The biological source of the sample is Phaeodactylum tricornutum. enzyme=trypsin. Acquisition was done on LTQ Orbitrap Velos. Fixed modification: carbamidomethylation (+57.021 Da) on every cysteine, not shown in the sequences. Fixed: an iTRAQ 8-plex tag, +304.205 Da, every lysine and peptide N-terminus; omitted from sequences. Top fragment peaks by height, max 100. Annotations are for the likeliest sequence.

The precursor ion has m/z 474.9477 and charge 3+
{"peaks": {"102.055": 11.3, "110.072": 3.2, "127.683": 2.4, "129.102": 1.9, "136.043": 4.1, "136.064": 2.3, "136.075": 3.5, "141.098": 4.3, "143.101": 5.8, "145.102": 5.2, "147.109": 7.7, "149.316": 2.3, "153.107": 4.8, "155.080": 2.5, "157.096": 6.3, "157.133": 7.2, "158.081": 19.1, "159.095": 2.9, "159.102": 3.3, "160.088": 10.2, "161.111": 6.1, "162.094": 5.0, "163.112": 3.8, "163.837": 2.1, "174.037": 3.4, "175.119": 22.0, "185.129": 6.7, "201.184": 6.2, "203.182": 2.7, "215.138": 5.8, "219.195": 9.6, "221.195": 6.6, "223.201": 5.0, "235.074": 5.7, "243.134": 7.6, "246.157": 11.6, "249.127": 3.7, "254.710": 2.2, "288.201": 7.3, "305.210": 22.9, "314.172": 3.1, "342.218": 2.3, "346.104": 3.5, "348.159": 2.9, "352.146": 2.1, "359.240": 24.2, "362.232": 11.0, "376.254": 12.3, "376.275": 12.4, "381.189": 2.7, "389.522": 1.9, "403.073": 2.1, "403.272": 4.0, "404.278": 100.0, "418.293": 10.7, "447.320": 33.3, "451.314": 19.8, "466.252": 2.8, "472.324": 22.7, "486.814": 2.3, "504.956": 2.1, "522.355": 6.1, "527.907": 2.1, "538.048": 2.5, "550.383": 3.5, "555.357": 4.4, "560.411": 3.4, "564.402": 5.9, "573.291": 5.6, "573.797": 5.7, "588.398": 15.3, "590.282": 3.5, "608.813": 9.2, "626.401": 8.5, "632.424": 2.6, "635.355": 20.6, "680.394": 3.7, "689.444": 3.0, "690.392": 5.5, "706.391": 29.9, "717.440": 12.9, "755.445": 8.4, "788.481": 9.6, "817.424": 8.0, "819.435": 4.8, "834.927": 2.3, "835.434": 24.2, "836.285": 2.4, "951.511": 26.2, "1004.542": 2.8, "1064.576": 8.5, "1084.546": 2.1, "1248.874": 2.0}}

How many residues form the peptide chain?
Its length is 10 residues.

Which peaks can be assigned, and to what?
{"b1": 404.278, "a2": 447.320, "y6": 706.391, "b6": 951.511, "y7": 835.434, "y3": 359.240, "intact tag": 305.210, "y4": 472.324, "y1": 175.119, "y5": 635.355, "b3": 588.398, "b4": 717.440, "y2": 246.157, "imm E": 102.055, "b5": 788.481, "y7-H2O": 817.424, "int LE": 243.134, "int AL-CO": 157.133, "int AL": 185.129, "int LE-CO": 215.138, "int AM(diox)": 235.074, "a3": 560.411, "int ALE": 314.172, "int AM(diox)I": 348.159, "y8-NH3++": 466.252}

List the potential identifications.
VALEAM(diox)ILAR - 90%

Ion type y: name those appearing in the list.
y1, y2, y3, y4, y5, y6 and y7.

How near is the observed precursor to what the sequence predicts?
Computed m/z 474.9479, giving -0.4 ppm error.

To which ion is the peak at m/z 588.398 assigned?
m/z 588.398, ion b3, the first 3 residues (VAL), charge 1+.

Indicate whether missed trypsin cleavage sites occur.
No, none.